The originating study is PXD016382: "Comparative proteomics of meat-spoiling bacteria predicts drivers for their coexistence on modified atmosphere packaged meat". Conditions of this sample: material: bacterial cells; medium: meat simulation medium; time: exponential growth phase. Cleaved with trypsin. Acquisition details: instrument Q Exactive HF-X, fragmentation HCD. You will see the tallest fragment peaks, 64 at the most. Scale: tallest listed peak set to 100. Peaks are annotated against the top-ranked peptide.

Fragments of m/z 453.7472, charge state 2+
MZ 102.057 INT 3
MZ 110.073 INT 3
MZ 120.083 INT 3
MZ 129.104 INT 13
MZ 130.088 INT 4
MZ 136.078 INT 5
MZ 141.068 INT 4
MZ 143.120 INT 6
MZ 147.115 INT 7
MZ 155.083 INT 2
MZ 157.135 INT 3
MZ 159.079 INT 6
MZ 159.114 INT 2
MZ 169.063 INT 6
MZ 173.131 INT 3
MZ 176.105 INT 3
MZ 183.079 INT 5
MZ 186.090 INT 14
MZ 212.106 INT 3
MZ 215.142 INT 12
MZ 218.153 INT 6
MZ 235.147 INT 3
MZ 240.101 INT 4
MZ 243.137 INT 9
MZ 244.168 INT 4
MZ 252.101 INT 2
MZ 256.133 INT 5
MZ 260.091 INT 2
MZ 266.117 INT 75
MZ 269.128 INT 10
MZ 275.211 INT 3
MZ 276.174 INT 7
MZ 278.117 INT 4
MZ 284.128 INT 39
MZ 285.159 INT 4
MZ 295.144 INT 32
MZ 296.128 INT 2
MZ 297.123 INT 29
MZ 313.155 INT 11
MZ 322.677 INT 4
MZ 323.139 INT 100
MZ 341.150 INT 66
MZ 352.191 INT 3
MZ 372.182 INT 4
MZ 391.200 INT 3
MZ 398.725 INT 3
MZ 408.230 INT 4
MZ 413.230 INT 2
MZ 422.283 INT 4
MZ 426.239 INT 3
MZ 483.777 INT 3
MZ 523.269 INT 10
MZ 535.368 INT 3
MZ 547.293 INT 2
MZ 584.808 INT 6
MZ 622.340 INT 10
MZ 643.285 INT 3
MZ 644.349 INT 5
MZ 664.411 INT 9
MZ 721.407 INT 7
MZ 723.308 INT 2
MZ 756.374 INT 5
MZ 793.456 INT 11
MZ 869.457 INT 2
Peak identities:
ion	m/z
y5	523.269
y6 +V	622.340
y7 +V	721.407
b2 +GQ	186.090
b3 +V	285.159
b2-NH3	169.063
F immonium	120.083
Proposed sequence: GQVVGFSGR
Match probability: 90%
Chemical formula: C39H63N13O12
Error: +8.7 ppm
Intensity explained: 8%
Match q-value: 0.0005
Observed mass: 905.480 Da